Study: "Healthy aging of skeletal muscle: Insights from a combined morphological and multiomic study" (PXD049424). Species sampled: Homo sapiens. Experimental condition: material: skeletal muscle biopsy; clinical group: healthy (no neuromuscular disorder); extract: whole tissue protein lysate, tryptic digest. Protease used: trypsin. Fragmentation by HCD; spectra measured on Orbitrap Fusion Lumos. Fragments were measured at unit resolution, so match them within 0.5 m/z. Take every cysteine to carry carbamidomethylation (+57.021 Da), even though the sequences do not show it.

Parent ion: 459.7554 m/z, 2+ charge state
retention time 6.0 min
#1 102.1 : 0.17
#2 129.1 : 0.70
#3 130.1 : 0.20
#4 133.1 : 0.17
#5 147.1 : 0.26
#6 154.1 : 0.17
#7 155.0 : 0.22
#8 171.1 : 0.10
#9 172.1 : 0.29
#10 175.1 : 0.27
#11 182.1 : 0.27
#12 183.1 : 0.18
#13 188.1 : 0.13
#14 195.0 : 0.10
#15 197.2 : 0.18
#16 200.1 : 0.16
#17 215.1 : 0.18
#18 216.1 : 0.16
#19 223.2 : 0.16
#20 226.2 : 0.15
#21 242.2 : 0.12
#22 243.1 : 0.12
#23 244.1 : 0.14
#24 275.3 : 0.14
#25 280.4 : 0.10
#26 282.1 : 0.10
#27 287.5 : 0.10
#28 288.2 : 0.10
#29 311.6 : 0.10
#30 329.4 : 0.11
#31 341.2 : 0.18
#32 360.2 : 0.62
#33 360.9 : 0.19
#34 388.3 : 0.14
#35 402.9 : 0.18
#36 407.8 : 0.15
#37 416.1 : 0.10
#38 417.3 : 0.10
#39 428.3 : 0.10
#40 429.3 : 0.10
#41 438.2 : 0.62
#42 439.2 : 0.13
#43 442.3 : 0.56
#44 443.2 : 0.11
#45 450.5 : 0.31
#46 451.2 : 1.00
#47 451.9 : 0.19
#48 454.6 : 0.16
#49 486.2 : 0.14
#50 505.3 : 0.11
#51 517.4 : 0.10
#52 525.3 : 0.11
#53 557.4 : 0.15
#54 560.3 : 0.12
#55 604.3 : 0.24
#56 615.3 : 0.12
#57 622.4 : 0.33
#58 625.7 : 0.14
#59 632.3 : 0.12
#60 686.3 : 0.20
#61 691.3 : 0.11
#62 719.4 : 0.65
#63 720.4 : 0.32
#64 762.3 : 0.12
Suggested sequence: QAPPSPPPK (0.99)
Modifications: none | Calculated mass: 917.4971 Da | Mass error: -0.9 ppm | Explained intensity: 40% | Protein: Ryanodine receptor 1 (RYR1, P21817) | Protein positions: 4525-4533 | Species: Homo sapiens | Observed mass: 917.496 Da | Order not fixed by the main ion series: Q1-A2
Ions assigned: 147.1 is y1 | 244.1 is y2 | 341.2 is y3 | 438.2 is y4 | 525.3 is y5 | 622.4 is y6 | 719.4 is y7 | 360.2 is y7^2 | 200.1 is b2 | 129.1 is y1-H2O | 226.2 is y2-H2O | 182.1 is b2-H2O | 560.3 is b6-H2O | 172.1 is a2 | 450.5 is prec-H2O^2 | 439.2 is y4 M+1 | 720.4 is y7 M+1